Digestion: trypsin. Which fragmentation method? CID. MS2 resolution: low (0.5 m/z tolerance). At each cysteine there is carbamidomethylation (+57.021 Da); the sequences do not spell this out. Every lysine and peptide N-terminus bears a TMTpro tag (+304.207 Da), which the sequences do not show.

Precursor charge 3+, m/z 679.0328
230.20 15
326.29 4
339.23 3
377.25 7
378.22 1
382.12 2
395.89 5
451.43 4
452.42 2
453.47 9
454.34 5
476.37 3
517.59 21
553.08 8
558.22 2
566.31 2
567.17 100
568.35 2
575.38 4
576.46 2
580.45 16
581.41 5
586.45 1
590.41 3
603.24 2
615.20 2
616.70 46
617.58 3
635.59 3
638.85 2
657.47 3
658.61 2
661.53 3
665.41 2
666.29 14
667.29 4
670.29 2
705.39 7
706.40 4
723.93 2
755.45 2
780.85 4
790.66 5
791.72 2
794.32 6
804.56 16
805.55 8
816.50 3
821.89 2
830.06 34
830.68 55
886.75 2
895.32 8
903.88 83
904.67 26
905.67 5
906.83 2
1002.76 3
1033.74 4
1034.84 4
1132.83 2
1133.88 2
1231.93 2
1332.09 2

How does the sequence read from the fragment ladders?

Precursor m/z = 679.0328, charge = 3+, neutral mass = 2034.077 Da.

Beginning at water plus a proton (19.018), read the y ions from the C-terminus:
y2 230.20: +211.18 = possibly N + P
y3 377.25: +147.05 = F
y4 476.37: +99.12 = V
y5 590.41: +114.04 = N
y6 705.39: +114.98 = D
y7 804.56: +99.17 = V
y9 1002.76: +198.20 = possibly P + T, or V + V
Subtracting the last y ion from MH+: 1032.32 = residues not identified by this step

b series, read from the N-terminus, starting from a proton (1.007):
b2 580.45: +579.44 = possibly C(+57.02) + D, or F + Q, or M(+15.99) + Q, after taking off the terminal +304.21
b4 790.66: +210.21 = possibly L/I + P
b5 905.67: +115.01 = D
b6 1033.74: +128.07 = Q
b7 1132.83: +99.09 = V
b8 1231.93: +99.10 = V

These steps get as far as <579.44><210.21>DQVVVDNVF<211.18>, leaving the gaps open.

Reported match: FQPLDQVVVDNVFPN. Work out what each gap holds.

[TMTpro]-FQ weighs 579.334, for the gap of 579.44.
PL weighs 210.137, for the gap of 210.21.
PN weighs 211.096, for the gap of 211.18.
Total: 2034.075 Da calculated, 2034.077 Da from the precursor.

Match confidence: almost certain
Interpreted peaks: 230.20 is y2, 377.25 is y3, 378.22 is y3 isotope, 453.47 is b5 2+, 476.37 is y4, 517.59 is b6 2+, 567.17 is b7 2+, 580.45 is b2, 581.41 is b2 isotope, 590.41 is y5, 616.70 is b8 2+, 666.29 is b9 2+, 705.39 is y6, 706.40 is y6 isotope, 790.66 is b4, 791.72 is b4 isotope, 804.56 is y7, 805.55 is y7 isotope, 830.06 is b12 2+, 903.88 is b13 2+, 905.67 is b5, 906.83 is b5 isotope, 1002.76 is y9, 1033.74 is b6, 1132.83 is b7, 1231.93 is b8